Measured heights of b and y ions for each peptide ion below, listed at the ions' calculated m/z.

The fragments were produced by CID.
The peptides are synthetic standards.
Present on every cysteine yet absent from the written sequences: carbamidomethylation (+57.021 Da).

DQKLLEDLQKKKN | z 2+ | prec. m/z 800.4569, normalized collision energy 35
> mass=244.093;height=0.02 <b2+>
> mass=261.156;height=0.03 <y2+>
> mass=372.188;height=0.03 <b3+>
> mass=389.251;height=0.03 <y3+>
> mass=437.261;height=0.01 <y7++>
> mass=478.258;height=0.01 <b8++>
> mass=485.272;height=0.06 <b4+>
> mass=517.346;height=0.04 <y4+>
> mass=542.288;height=0.01 <b9++>
> mass=558.325;height=0.02 <y9++>
> mass=598.356;height=0.06 <b5+>
> mass=606.335;height=0.01 <b10++>
> mass=645.404;height=0.02 <y5+>
> mass=670.383;height=0.23 <b11++>
> mass=678.914;height=0.07 <y11++>
> mass=727.398;height=0.09 <b6+>
> mass=734.430;height=1.00 <b12++>
> mass=742.943;height=0.59 <y12++>
> mass=758.488;height=0.12 <y6+>
> mass=842.425;height=0.09 <b7+>
> mass=873.515;height=0.05 <y7+>
> mass=955.509;height=0.03 <b8+>
> mass=1002.558;height=0.05 <y8+>
> mass=1083.568;height=0.06 <b9+>
> mass=1115.642;height=0.07 <y9+>
> mass=1211.663;height=0.06 <b10+>
> mass=1228.726;height=0.06 <y10+>
> mass=1339.758;height=0.10 <b11+>
> mass=1356.821;height=0.02 <y11+>
> mass=1467.853;height=0.01 <b12+>

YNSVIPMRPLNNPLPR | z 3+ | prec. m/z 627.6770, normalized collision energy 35
> mass=272.172;height=0.01 <y2+>
> mass=278.114;height=0.10 <b2+>
> mass=365.146;height=0.02 <b3+>
> mass=385.256;height=0.01 <y3+>
> mass=412.243;height=0.04 <y7++>
> mass=464.214;height=0.04 <b4+>
> mass=481.250;height=0.02 <b8++>
> mass=482.309;height=0.04 <y4+>
> mass=529.776;height=0.11 <b9++>
> mass=577.298;height=0.15 <b5+>
> mass=586.318;height=0.01 <b10++>
> mass=596.352;height=0.03 <y5+>
> mass=643.340;height=0.01 <b11++>
> mass=652.866;height=1.00 <y11++>
> mass=674.351;height=0.05 <b6+>
> mass=700.361;height=0.01 <b12++>
> mass=709.408;height=0.42 <y12++>
> mass=710.394;height=0.18 <y6+>
> mass=748.888;height=0.01 <b13++>
> mass=758.943;height=0.16 <y13++>
> mass=802.459;height=0.34 <y14++>
> mass=805.391;height=0.01 <b7+>
> mass=805.430;height=0.01 <b14++>
> mass=823.478;height=0.04 <y7+>
> mass=859.480;height=0.03 <y15++>
> mass=920.531;height=0.01 <y8+>
> mass=961.492;height=0.01 <b8+>
> mass=1285.672;height=0.01 <b11+>

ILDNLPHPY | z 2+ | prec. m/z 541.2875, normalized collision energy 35
> mass=182.081;height=0.01 <y1+>
> mass=227.175;height=0.22 <b2+>
> mass=279.134;height=0.11 <y2+>
> mass=342.202;height=0.07 <b3+>
> mass=402.224;height=0.01 <b7++>
> mass=416.193;height=0.04 <y3+>
> mass=428.203;height=0.03 <y7++>
> mass=450.751;height=0.02 <b8++>
> mass=456.245;height=0.12 <b4+>
> mass=484.745;height=0.08 <y8++>
> mass=513.246;height=0.82 <y4+>
> mass=569.329;height=0.24 <b5+>
> mass=626.330;height=0.08 <y5+>
> mass=666.382;height=0.02 <b6+>
> mass=740.373;height=0.12 <y6+>
> mass=803.441;height=0.07 <b7+>
> mass=855.400;height=1.00 <y7+>
> mass=900.494;height=0.01 <b8+>
> mass=968.484;height=0.10 <y8+>

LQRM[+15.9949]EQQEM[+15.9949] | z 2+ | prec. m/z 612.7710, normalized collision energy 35
> mass=242.150;height=0.19 <b2+>
> mass=295.096;height=0.30 <y2+>
> mass=398.251;height=0.26 <b3+>
> mass=401.697;height=0.01 <b6++>
> mass=423.154;height=0.29 <y3+>
> mass=465.727;height=0.18 <b7++>
> mass=492.200;height=0.03 <y7++>
> mass=530.248;height=0.81 <b8++>
> mass=545.286;height=0.19 <b4+>
> mass=551.213;height=0.20 <y4+>
> mass=556.229;height=0.30 <y8++>
> mass=674.329;height=0.45 <b5+>
> mass=680.256;height=0.03 <y5+>
> mass=802.388;height=1.00 <b6+>
> mass=827.291;height=0.18 <y6+>
> mass=930.446;height=0.95 <b7+>
> mass=983.392;height=0.48 <y7+>
> mass=1059.489;height=0.81 <b8+>

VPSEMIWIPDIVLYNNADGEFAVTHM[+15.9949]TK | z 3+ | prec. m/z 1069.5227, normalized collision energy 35
> mass=395.196;height=0.02 <y3+>
> mass=402.208;height=0.01 <y7++>
> mass=413.203;height=0.02 <b4+>
> mass=532.255;height=0.05 <y4+>
> mass=540.263;height=0.02 <y9++>
> mass=544.244;height=0.06 <b5+>
> mass=568.774;height=0.09 <y10++>
> mass=626.287;height=0.03 <y11++>
> mass=633.302;height=0.08 <y5+>
> mass=657.328;height=0.12 <b6+>
> mass=718.827;height=0.02 <y13++>
> mass=732.371;height=0.05 <y6+>
> mass=775.849;height=0.03 <y14++>
> mass=803.408;height=0.06 <y7+>
> mass=843.407;height=0.12 <b7+>
> mass=857.380;height=0.13 <y15++>
> mass=913.923;height=0.06 <y16++>
> mass=950.476;height=0.05 <y8+>
> mass=956.491;height=0.31 <b8+>
> mass=963.457;height=0.03 <y17++>
> mass=1019.999;height=0.06 <y18++>
> mass=1053.544;height=0.04 <b9+>
> mass=1077.512;height=0.01 <y19++>
> mass=1079.519;height=0.02 <y9+>
> mass=1126.039;height=1.00 <y20++>
> mass=1136.541;height=0.12 <y10+>
> mass=1168.571;height=0.07 <b10+>
> mass=1182.581;height=0.44 <y21++>
> mass=1251.567;height=0.06 <y11+>
> mass=1275.620;height=0.99 <y22++>
> mass=1281.655;height=0.04 <b11+>
> mass=1322.604;height=0.06 <y12+>
> mass=1332.162;height=0.31 <y23++>
> mass=1380.723;height=0.05 <b12+>
> mass=1397.683;height=0.20 <y24++>
> mass=1406.686;height=0.03 <b25++>
> mass=1436.647;height=0.03 <y13+>
> mass=1462.204;height=0.02 <y25++>
> mass=1493.807;height=0.03 <b13+>
> mass=1505.720;height=0.23 <y26++>
> mass=1530.728;height=0.01 <b27++>
> mass=1550.690;height=0.05 <y14+>
> mass=1656.871;height=0.02 <b14+>
> mass=1713.754;height=0.05 <y15+>
> mass=1826.838;height=0.01 <y16+>
> mass=1884.956;height=0.01 <b16+>
> mass=1925.906;height=0.01 <y17+>
> mass=1955.994;height=0.01 <b17+>

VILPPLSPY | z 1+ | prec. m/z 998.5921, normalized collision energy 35
> mass=279.134;height=0.01 <y2+>
> mass=326.244;height=0.01 <b3+>
> mass=366.166;height=0.01 <y3+>
> mass=423.297;height=0.01 <b4+>
> mass=479.250;height=0.01 <y4+>
> mass=520.349;height=0.01 <b5+>
> mass=576.303;height=0.02 <y5+>
> mass=633.433;height=0.08 <b6+>
> mass=673.356;height=1.00 <y6+>
> mass=720.465;height=0.73 <b7+>
> mass=786.440;height=0.19 <y7+>
> mass=817.518;height=0.03 <b8+>
> mass=899.524;height=0.01 <y8+>

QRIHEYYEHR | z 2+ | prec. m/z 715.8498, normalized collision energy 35
> mass=285.167;height=0.13 <b2+>
> mass=312.178;height=1.00 <y2+>
> mass=384.177;height=0.12 <y5++>
> mass=398.251;height=0.26 <b3+>
> mass=414.212;height=0.07 <b6++>
> mass=517.228;height=0.31 <y7++>
> mass=535.310;height=0.20 <b4+>
> mass=604.284;height=0.07 <y4+>
> mass=651.821;height=0.69 <y9++>
> mass=664.353;height=0.57 <b5+>
> mass=767.347;height=0.95 <y5+>
> mass=827.416;height=0.13 <b6+>
> mass=896.390;height=0.14 <y6+>
> mass=1033.449;height=0.25 <y7+>
> mass=1119.522;height=0.99 <b8+>
> mass=1146.533;height=0.53 <y8+>
> mass=1256.581;height=0.78 <b9+>

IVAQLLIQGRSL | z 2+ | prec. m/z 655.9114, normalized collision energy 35
> mass=213.160;height=0.05 <b2+>
> mass=219.134;height=0.15 <y2+>
> mass=284.197;height=0.03 <b3+>
> mass=337.203;height=0.01 <y6++>
> mass=375.235;height=0.13 <y3+>
> mass=412.255;height=0.08 <b4+>
> mass=432.257;height=0.58 <y4+>
> mass=450.287;height=0.01 <y8++>
> mass=514.317;height=0.03 <y9++>
> mass=525.340;height=0.23 <b5+>
> mass=546.848;height=1.00 <b10++>
> mass=549.835;height=0.11 <y10++>
> mass=560.315;height=0.38 <y5+>
> mass=590.364;height=0.57 <b11++>
> mass=599.369;height=0.04 <y11++>
> mass=638.424;height=0.62 <b6+>
> mass=673.399;height=0.37 <y6+>
> mass=751.508;height=0.31 <b7+>
> mass=786.483;height=0.26 <y7+>
> mass=879.566;height=0.31 <b8+>
> mass=899.567;height=0.09 <y8+>
> mass=936.588;height=0.12 <b9+>
> mass=1027.626;height=0.06 <y9+>
> mass=1092.689;height=0.34 <b10+>
> mass=1098.663;height=0.14 <y10+>
> mass=1179.721;height=0.02 <b11+>
> mass=1197.731;height=0.01 <y11+>

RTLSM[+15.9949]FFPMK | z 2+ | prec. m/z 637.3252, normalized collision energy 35
> mass=258.156;height=0.01 <b2+>
> mass=278.153;height=0.01 <y2+>
> mass=303.157;height=0.01 <b5++>
> mass=335.175;height=0.01 <y5++>
> mass=371.240;height=0.01 <b3+>
> mass=375.206;height=0.09 <y3+>
> mass=450.226;height=0.01 <b7++>
> mass=452.209;height=0.01 <y7++>
> mass=458.272;height=0.01 <b4+>
> mass=498.752;height=0.01 <b8++>
> mass=522.274;height=0.01 <y4+>
> mass=559.275;height=0.01 <y9++>
> mass=564.272;height=0.01 <b9++>
> mass=605.308;height=1.00 <b5+>
> mass=669.343;height=0.01 <y5+>
> mass=752.376;height=0.03 <b6+>
> mass=816.378;height=0.01 <y6+>
> mass=899.444;height=0.14 <b7+>
> mass=903.410;height=0.01 <y7+>
> mass=996.497;height=0.01 <b8+>
> mass=1016.494;height=0.01 <y8+>
> mass=1117.542;height=0.01 <y9+>
> mass=1127.538;height=0.04 <b9+>

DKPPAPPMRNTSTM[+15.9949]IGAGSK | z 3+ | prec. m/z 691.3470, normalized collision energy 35
> mass=210.116;height=0.01 <y5++>
> mass=234.145;height=0.01 <y2+>
> mass=244.129;height=0.03 <b2+>
> mass=255.140;height=0.01 <b5++>
> mass=291.166;height=0.01 <y3+>
> mass=340.176;height=0.01 <y7++>
> mass=341.182;height=0.01 <b3+>
> mass=352.192;height=0.01 <b7++>
> mass=362.203;height=0.01 <y4+>
> mass=419.225;height=0.01 <y5+>
> mass=434.216;height=0.01 <y9++>
> mass=438.235;height=0.01 <b4+>
> mass=509.272;height=0.01 <b5+>
> mass=532.309;height=0.01 <y6+>
> mass=603.308;height=0.02 <b11++>
> mass=606.325;height=0.01 <b6+>
> mass=646.824;height=0.04 <b12++>
> mass=679.344;height=0.05 <y7+>
> mass=697.348;height=0.01 <b13++>
> mass=703.377;height=0.01 <b7+>
> mass=733.858;height=0.01 <y14++>
> mass=770.866;height=0.01 <b14++>
> mass=782.385;height=0.17 <y15++>
> mass=817.903;height=0.04 <y16++>
> mass=827.408;height=0.03 <b15++>
> mass=834.418;height=0.05 <b8+>
> mass=866.429;height=0.41 <y17++>
> mass=867.424;height=0.08 <y9+>
> mass=891.437;height=0.01 <b17++>
> mass=914.956;height=1.00 <y18++>
> mass=919.948;height=0.01 <b18++>
> mass=963.464;height=0.02 <b19++>
> mass=968.472;height=0.01 <y10+>
> mass=990.519;height=0.01 <b9+>
> mass=1082.515;height=0.01 <y11+>
> mass=1104.562;height=0.01 <b10+>
> mass=1238.616;height=0.01 <y12+>
> mass=1466.709;height=0.01 <y14+>
> mass=1540.725;height=0.01 <b14+>

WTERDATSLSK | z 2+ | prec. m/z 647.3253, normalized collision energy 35
> mass=234.145;height=0.29 <y2+>
> mass=268.158;height=0.01 <y5++>
> mass=288.134;height=0.05 <b2+>
> mass=344.656;height=0.01 <b5++>
> mass=347.229;height=0.11 <y3+>
> mass=361.190;height=0.01 <y7++>
> mass=380.175;height=0.01 <b6++>
> mass=417.177;height=0.03 <b3+>
> mass=430.698;height=0.03 <b7++>
> mass=434.261;height=0.16 <y4+>
> mass=439.241;height=0.10 <y8++>
> mass=474.215;height=0.03 <b8++>
> mass=503.762;height=0.09 <y9++>
> mass=530.757;height=0.04 <b9++>
> mass=535.309;height=0.12 <y5+>
> mass=554.286;height=0.15 <y10++>
> mass=573.278;height=0.14 <b4+>
> mass=574.273;height=0.16 <b10++>
> mass=606.346;height=0.40 <y6+>
> mass=688.305;height=0.51 <b5+>
> mass=721.373;height=0.09 <y7+>
> mass=759.342;height=0.14 <b6+>
> mass=860.390;height=0.30 <b7+>
> mass=877.474;height=0.16 <y8+>
> mass=947.422;height=0.36 <b8+>
> mass=1006.516;height=0.09 <y9+>
> mass=1060.506;height=1.00 <b9+>
> mass=1107.564;height=0.06 <y10+>
> mass=1147.538;height=0.59 <b10+>